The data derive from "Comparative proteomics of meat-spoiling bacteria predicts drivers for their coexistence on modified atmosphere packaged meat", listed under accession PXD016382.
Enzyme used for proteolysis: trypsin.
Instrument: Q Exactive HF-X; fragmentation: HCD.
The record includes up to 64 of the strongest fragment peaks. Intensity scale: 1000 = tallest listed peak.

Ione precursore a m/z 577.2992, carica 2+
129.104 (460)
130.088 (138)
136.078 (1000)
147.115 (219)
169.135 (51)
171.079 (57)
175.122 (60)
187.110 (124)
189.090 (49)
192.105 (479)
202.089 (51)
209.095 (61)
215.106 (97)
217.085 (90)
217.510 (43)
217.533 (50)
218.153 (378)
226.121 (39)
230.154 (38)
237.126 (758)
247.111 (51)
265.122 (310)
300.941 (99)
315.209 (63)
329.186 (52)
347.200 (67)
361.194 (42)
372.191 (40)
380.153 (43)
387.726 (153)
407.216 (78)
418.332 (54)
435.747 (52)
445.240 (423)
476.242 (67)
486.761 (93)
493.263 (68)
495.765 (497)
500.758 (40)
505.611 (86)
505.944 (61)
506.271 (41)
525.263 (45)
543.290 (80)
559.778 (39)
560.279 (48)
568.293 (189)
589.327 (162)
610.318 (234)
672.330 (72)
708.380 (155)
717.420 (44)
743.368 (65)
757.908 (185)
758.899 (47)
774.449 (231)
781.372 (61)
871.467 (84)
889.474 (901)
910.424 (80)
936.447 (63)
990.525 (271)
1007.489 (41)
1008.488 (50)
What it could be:
* YTN[+0.9840]GKLEEAK (prob. 99%)
Error: +15.2 ppm
Explained intensity: 70%
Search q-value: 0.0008
Species: Carnobacterium maltaromaticum
Precursor neutral mass: 1152.584 Da
What each peak is: 129.104 [y1-H2O]; 130.088 [y1-NH3]; 136.078 [imm. Y]; 147.115 [y1]; 189.090 [internal TN[+0.9840]-CO]; 217.085 [internal TN[+0.9840]]; 218.153 [y2]; 237.126 [a2]; 247.111 [b2-H2O]; 265.122 [b2]; 329.186 [y3-H2O]; 347.200 [y3]; 380.153 [b3]; 387.726 [y7 2+]; 445.240 [y8 2+]; 476.242 [y4]; 486.761 [y9-H2O 2+]; 495.765 [y9 2+]; 568.293 [p-H2O 2+]; 589.327 [y5]; 717.420 [y6]; 774.449 [y7]; 871.467 [y8-H2O]; 889.474 [y8]; 936.447 [b8]; 990.525 [y9]; 1007.489 [b9]; 1008.488 [b9 iso1]